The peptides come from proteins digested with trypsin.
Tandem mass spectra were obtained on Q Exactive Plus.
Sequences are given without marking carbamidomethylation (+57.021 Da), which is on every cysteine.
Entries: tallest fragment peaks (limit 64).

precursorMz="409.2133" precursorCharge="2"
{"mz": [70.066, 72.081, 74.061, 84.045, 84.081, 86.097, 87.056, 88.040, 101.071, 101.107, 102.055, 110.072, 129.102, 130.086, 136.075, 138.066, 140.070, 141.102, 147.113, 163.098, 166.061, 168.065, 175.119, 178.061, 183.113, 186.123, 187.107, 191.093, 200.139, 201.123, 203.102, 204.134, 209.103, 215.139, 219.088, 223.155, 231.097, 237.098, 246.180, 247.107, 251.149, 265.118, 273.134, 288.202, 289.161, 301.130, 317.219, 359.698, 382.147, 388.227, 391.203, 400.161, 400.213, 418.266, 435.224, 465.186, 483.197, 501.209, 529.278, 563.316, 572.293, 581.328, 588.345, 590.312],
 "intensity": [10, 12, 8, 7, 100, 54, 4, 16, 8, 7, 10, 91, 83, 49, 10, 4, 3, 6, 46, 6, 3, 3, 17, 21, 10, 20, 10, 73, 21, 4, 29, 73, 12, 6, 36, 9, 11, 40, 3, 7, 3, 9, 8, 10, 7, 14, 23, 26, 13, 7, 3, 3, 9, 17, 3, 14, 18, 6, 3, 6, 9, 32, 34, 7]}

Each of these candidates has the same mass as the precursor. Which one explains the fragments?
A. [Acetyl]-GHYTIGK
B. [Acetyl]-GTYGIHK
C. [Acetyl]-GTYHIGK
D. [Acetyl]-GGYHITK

Best fit: A

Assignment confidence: 90%
Peaks accounted for: y1 147.113 | y2 204.134 | y3 317.219 | y4 418.266 | y5 581.328 | y6 2+ 359.698 | b2 237.098 | b3 400.161 | b4 501.209 | y1-H2O 129.102 | y1-NH3 130.086 | y2-H2O 186.123 | y2-NH3 187.107 | y4-NH3 2+ 201.123 | y5-H2O 563.316 | b2-H2O 219.088 | b3-H2O 382.147 | b4-H2O 483.197 | a2 209.103 | int. TI 215.139 | int. YT-H2O 247.107 | int. YT 265.118 | int. HY-CO 273.134 | int. HY 301.130 | int. YTIG 435.224 | immonium T 74.061 | immonium K-NH3 84.081 | immonium L/I 86.097 | immonium K 101.107 | immonium H 110.072 | immonium Y 136.075